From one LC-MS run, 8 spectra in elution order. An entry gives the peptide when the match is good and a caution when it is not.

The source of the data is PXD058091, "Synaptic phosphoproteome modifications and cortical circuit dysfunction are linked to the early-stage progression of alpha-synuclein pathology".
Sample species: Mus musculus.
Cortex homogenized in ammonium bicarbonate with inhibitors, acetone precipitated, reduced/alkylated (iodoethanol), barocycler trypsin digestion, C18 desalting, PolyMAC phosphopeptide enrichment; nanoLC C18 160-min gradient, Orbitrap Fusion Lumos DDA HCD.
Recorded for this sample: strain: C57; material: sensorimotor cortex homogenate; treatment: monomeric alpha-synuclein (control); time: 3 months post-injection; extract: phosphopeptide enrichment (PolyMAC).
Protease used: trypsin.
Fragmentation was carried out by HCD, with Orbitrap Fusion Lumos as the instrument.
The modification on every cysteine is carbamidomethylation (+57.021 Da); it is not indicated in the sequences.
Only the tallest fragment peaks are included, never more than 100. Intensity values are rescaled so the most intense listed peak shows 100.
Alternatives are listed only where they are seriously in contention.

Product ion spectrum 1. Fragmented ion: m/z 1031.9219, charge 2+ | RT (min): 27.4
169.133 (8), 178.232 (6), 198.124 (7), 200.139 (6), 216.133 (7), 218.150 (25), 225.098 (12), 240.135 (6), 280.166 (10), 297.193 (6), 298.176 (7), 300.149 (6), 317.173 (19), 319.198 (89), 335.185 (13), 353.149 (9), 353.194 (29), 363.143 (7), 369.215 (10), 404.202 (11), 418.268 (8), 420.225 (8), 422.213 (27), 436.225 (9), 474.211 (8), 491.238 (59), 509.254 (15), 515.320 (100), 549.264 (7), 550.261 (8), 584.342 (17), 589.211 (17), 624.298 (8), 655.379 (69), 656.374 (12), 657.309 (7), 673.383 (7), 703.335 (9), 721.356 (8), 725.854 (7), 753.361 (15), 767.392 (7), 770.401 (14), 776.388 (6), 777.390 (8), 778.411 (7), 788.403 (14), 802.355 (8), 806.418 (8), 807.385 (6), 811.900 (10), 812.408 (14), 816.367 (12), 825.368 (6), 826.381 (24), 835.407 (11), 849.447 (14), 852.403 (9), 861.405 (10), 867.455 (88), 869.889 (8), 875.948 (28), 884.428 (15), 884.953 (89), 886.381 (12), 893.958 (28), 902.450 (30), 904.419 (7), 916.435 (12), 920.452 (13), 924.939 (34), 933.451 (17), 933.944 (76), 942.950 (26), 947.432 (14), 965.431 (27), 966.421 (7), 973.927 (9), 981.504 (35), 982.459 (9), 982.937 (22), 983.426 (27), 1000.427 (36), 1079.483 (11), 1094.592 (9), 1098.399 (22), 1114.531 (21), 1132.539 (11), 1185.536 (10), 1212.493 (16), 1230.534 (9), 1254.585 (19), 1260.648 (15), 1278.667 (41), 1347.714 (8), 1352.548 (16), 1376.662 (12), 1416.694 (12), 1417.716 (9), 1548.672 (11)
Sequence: KSHS[Phospho]S[Phospho]PSLNPDAS[Phospho]PVTAK
Reliability: likely, 75%
Other candidates: KS[Phospho]HSS[Phospho]PSLNPDAS[Phospho]PVTAK (unlikely, 10%)
Peak identities, assuming the first: b2-H2O 198.124, y2-H2O 200.139, b2 216.133, y2 218.150, internal-SH 225.098, internal-PSL-H2O 280.166, internal-PSL 298.176, y3 319.198, b3-H2O 335.185, b3 353.194, internal-PVTA 369.215, y4 418.268, b4-H3PO4 422.213, y9-H2O 2+ 474.211, y5 515.320, y6-H3PO4 584.342, b5-H3PO4 589.211, internal-PSLNPD 624.298, y7-H3PO4 655.379, y7 753.361, y8-H3PO4 770.401, y9-H3PO4 867.455, b8-H3PO4 886.381, y9-H2O 947.432, y9 965.431, y10-H3PO4 981.504, parent-H3PO4 2+ 982.937, b9-H3PO4 1000.427, y10 1079.483, y11-H3PO4 1094.592, b9 1098.399, b11-H3PO4 1212.493, y13-H3PO4 1278.667, y13 1376.662

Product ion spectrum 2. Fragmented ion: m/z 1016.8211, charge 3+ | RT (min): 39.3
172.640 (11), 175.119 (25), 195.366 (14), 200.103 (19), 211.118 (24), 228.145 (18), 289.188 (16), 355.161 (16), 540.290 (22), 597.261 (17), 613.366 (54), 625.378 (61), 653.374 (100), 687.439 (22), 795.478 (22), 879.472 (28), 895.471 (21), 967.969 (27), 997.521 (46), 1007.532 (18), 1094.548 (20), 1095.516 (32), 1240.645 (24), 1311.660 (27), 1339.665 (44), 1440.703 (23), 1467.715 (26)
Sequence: ARPSQLPEQSSSAQQNGSVSDIS[Phospho]PVQAAK picked at isotope +1
Reliability: probable, 90%
Peak identities: internal-AQ 200.103, b2-NH3 211.118, b2 228.145, y3 289.188, internal-PEQ 355.161, b5 540.290, y6 613.366, a6 625.378, b6 653.374, y8-H3PO4 795.478, b8 879.472, b19-H2O 2+ 967.969, y10-H3PO4 997.521, b9 1007.532, b10 1094.548, y10 1095.516, y13-H3PO4 1240.645, a13 1311.660, b13 1339.665, b14 1467.715

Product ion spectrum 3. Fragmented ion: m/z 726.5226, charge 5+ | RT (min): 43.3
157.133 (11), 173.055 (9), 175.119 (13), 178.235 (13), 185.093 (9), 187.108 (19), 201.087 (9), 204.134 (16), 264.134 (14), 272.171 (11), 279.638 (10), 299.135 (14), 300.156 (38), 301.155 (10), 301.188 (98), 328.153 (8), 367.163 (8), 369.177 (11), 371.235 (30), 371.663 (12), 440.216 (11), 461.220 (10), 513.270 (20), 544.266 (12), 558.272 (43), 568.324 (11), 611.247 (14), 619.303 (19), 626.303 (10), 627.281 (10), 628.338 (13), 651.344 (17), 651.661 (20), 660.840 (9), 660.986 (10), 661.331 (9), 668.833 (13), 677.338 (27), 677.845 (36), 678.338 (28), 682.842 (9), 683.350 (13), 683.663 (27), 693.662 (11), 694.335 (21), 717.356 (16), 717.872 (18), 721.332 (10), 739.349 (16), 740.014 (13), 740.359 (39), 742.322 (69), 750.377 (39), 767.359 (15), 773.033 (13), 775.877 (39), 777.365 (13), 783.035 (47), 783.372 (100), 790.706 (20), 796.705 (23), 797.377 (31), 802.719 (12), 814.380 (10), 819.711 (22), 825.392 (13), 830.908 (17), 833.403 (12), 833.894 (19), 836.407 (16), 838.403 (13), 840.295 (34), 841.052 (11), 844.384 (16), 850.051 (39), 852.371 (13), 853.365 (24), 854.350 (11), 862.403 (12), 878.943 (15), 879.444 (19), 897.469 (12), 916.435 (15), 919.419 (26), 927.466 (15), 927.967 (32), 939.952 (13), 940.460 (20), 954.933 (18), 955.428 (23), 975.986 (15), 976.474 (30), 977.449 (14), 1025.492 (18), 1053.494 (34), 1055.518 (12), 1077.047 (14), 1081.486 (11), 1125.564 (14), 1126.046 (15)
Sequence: GDTSTTKPGAHPTLDAN[Deamidated]GDALGHTACLQDS[Phospho]PCPGK
Reliability: probable, 90%
Peak identities: b2 173.055, y2-NH3 187.108, y2 204.134, y5 2+ 279.638, internal-LDA 300.156, y3 301.188, y7-H3PO4 2+ 371.663, y4 461.220, y5 558.272, b13 2+ 626.303, y6-H3PO4 627.281, b14 2+ 682.842, b14 2+ 13C 683.350, b22 3+ 693.662, b23 3+ 739.349, b15 2+ 740.359, y7-H3PO4 742.322, b16-NH3 2+ 767.359, b24 3+ 773.033, b16 2+ 775.877, b25 3+ 796.705, b17 2+ 833.403, y7 840.295, b26 3+ 850.051, b10 916.435, b19 2+ 919.419, b20 2+ 954.933, b20 2+ 13C 955.428, b11 1053.494

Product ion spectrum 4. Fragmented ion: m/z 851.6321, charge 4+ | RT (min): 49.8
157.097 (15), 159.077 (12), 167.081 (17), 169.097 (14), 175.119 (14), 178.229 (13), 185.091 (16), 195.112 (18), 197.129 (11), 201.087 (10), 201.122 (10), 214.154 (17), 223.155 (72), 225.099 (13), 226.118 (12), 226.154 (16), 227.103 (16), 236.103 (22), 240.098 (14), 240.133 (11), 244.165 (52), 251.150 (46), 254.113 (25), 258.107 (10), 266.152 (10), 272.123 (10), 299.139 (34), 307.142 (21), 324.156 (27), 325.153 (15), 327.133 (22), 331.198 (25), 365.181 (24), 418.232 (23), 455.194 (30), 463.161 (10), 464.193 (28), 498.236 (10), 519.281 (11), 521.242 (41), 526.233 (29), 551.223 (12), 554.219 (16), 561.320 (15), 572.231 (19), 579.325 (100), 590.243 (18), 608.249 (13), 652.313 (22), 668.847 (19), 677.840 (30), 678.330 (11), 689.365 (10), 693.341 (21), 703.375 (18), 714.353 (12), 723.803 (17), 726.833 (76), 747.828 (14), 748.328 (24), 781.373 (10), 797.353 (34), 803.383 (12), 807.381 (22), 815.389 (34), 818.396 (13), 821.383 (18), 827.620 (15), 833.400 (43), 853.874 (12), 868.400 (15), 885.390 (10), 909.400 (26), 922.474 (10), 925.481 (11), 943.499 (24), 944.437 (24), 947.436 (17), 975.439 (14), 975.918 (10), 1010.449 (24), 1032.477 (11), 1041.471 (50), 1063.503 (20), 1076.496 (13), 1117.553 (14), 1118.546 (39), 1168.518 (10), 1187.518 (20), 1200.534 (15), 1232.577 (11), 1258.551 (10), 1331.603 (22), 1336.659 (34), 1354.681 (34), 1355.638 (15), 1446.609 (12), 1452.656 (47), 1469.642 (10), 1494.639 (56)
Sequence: YYHSPTNTVHMYPPEMAPSSAPPST[Phospho]PPTHK picked at isotope +1
Reliability: likely, 70%
Other candidates: YYHSPTNTVHMYPPEMAPSSAPPS[Phospho]TPPTHK picked at isotope +1 (unlikely, 20%)
Peak identities, assuming the first: y6 3+ 254.113, internal-APP 266.152, internal-PSS 272.123, a2 299.139, internal-PPE 324.156, b2 327.133, internal-PPEM 455.194, internal-PPST[Phospho] 463.161, b3 464.193, y9 2+ 521.242, internal-PPEMA 526.233, b4 551.223, y5-H2O 561.320, y5 579.325, b12 2+ 747.828, b12 2+ 13C 748.328, y24 3+ 885.390, b15 2+ 909.400, y9-H3PO4 943.499, y8 944.437, b17 2+ 1010.449, y9 1041.471, b9 1063.503, b10 1200.534, b11 1331.603, b12 1494.639

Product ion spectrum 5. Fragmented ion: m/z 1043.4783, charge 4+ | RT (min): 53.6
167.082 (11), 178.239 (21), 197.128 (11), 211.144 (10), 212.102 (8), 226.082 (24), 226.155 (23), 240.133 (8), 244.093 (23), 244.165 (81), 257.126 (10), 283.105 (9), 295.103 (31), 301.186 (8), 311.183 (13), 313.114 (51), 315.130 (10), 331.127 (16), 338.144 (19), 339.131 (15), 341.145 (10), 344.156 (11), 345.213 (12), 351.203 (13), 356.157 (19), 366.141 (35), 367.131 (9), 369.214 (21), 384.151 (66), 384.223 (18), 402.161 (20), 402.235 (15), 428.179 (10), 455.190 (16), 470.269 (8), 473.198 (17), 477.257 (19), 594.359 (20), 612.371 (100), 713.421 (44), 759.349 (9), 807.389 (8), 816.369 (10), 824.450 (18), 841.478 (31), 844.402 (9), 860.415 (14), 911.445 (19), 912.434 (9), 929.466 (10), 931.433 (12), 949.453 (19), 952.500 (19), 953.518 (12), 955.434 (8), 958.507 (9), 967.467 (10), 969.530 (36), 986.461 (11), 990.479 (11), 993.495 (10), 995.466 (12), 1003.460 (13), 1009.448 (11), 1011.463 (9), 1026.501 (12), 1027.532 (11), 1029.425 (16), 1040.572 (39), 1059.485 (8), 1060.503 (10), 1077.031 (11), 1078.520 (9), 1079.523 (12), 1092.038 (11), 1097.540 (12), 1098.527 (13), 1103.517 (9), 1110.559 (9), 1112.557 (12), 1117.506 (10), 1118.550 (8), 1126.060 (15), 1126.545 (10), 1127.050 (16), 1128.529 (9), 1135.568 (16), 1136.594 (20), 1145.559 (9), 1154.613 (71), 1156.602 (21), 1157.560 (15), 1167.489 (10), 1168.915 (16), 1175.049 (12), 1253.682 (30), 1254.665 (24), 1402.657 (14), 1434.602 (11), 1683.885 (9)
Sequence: ENSAAPS[Phospho]PGRPQS[Phospho]AS[Phospho]PAKEEQKSETLVNAQQTPLGTPK
Reliability: possible, 60%
Other candidates: ENSAAPS[Phospho]PGRPQSAS[Phospho]PAKEEQKS[Phospho]ETLVNAQQTPLGTPK (unlikely, 5%)
Peak identities, assuming the first: internal-PL 211.144, b2-H2O 226.082, y2-H2O 226.155, internal-AAP 240.133, b2 244.093, y2 244.165, internal-QQ 257.126, internal-PGR 311.183, b3-H2O 313.114, b3 331.127, internal-NSAA 344.156, y3 345.213, internal-TPLG 369.214, b4-H2O 384.151, y4-H2O 384.223, b4 402.161, y4 402.235, b5-H2O 455.190, b5 473.198, y6-H2O 594.359, y6 612.371, y7 713.421, y8-NH3 824.450, y8 841.478, y25 3+ 911.445, b10-H3PO4 949.453, y9-NH3 952.500, y9 969.530, b10-H2O 1029.425, y10 1040.572, y11-H2O 1136.594, y31 3+ 1145.559, y11 1154.613, y12 1253.682, y16 1683.885

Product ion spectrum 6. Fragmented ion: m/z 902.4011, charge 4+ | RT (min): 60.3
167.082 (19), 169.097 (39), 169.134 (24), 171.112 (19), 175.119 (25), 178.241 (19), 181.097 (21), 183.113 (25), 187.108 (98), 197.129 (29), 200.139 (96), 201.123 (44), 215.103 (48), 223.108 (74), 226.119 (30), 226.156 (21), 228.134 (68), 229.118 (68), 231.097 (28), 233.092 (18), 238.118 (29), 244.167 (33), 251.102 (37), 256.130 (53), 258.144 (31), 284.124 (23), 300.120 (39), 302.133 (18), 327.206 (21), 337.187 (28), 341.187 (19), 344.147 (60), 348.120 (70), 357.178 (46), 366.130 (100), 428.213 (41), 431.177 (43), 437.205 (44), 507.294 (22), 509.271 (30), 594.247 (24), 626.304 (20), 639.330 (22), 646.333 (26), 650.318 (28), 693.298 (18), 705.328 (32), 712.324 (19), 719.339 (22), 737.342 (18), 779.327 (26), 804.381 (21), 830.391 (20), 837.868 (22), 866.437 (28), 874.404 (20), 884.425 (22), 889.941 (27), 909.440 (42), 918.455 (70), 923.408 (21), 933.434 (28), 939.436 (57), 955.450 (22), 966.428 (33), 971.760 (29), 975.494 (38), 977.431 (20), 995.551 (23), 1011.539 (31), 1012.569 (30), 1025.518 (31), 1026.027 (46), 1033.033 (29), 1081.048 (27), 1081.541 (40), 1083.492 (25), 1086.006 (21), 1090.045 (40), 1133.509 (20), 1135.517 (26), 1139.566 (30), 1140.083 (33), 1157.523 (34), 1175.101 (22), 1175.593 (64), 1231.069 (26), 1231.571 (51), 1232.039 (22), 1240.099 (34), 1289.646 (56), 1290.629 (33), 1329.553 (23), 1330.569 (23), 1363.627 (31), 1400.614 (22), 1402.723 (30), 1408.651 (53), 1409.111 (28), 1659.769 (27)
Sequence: YSDVEVPASVTGHSFAS[Phospho]DGDSGTCSPLRHSFQK picked at isotope +1
Reliability: possible, 50%
Other candidates: YSDVEVPASVTGHSFASDGDSGTCS[Phospho]PLRHSFQK picked at isotope +1 (unlikely, 20%); YSDVEVPASVTGHSFASDGDS[Phospho]GTCSPLRHSFQK picked at isotope +1 (unlikely, 10%); YSDVEVPASVTGHS[Phospho]FASDGDSGTCSPLRHSFQK picked at isotope +1 (unlikely, 5%)
Peak identities, assuming the first: a2 223.108, b2-H2O 233.092, b2 251.102, y2-NH3 258.144, b3-H2O 348.120, b3 366.130, y4 509.271, b5 594.247, y5 646.333, y15-NH3 2+ 830.391, y18-H3PO4 2+ 966.428, y27 3+ 971.760, y8-NH3 995.551, y8 1012.569, y20-H3PO4 2+ 1083.492, y15-NH3 1659.769

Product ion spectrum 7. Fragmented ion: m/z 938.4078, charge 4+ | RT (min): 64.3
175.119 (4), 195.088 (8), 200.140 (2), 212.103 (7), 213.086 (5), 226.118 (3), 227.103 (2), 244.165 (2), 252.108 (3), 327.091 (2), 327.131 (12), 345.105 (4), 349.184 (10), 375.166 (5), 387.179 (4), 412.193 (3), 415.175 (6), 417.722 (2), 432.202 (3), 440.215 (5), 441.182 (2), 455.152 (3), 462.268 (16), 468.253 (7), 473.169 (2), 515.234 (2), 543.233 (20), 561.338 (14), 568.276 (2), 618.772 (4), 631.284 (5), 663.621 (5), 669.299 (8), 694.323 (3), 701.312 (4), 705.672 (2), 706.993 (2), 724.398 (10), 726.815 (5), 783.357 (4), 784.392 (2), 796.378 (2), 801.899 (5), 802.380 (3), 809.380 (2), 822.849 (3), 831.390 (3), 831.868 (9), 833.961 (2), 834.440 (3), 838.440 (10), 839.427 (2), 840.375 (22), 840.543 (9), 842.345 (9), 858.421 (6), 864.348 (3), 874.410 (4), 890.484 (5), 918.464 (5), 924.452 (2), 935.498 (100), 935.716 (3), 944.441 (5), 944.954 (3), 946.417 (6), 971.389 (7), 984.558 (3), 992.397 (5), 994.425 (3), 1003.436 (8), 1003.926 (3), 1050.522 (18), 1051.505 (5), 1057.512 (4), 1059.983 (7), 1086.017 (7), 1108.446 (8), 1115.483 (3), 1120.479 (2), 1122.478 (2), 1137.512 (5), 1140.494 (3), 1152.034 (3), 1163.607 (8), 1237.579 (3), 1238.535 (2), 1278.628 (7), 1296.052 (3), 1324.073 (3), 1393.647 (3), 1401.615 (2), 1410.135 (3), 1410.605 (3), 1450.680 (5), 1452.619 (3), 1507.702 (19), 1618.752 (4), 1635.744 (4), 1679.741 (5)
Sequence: ARDS[Phospho]PEAGAGLGN[Deamidated]GDMGPEGDLGATGGCDGELGSPLRR
Reliability: likely, 70%
Other candidates: ARDS[Phospho]PEAGAGLGNGDMGPEGDLGATGGCDGELGSPLRR picked at isotope +1 (unlikely, 20%)
Peak identities, assuming the first: y1 175.119, b4-H3PO4 412.193, b14-H3PO4 2+ 618.772, y16 2+ 801.899, y17 2+ 858.421, y19 2+ 944.441, y9 984.558, b10 992.397, y21 2+ 1057.512, y22 2+ 1086.017, b25-H3PO4 2+ 1140.494, y25 2+ 1237.579

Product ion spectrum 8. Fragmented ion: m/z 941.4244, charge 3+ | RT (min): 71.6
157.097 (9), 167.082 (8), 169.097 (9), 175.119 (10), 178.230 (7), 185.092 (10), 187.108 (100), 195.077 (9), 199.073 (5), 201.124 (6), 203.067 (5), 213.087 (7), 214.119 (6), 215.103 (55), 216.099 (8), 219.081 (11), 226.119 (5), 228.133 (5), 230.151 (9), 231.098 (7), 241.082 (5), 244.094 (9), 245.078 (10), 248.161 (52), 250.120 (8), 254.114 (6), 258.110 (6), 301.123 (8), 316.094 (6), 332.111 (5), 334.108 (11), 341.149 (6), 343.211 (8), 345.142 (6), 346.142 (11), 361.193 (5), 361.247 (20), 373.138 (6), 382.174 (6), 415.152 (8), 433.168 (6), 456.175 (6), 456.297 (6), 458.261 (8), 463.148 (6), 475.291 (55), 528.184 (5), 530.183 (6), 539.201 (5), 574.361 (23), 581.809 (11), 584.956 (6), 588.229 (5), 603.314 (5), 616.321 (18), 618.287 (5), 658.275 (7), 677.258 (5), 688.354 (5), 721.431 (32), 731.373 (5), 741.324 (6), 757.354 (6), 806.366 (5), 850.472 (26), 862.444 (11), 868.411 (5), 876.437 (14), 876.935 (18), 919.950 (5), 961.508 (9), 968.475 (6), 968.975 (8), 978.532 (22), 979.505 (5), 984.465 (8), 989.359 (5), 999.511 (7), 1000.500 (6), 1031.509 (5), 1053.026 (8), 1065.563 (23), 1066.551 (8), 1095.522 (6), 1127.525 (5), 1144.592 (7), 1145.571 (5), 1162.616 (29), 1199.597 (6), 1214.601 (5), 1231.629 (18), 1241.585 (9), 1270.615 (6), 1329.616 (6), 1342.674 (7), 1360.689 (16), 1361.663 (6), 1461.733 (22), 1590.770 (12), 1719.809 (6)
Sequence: QEY[Phospho]LDKLMEETEELCLQREQR picked at isotope +2
Reliability: likely, 65%
Other candidates: Q[Deamidated]EY[Phospho]LDKLMEETEELCLQREQR picked at isotope +1 (unlikely, 15%)
Peak identities, assuming the first: y1 175.119, b2-NH3 241.082, b2 258.110, y9 2+ 616.321, y11 2+ 731.373, y17-NH3 2+ 1095.522, y9-NH3 1214.601, y9 1231.629, y10-H2O 1342.674, y10 1360.689, y11 1461.733, y12 1590.770, y13 1719.809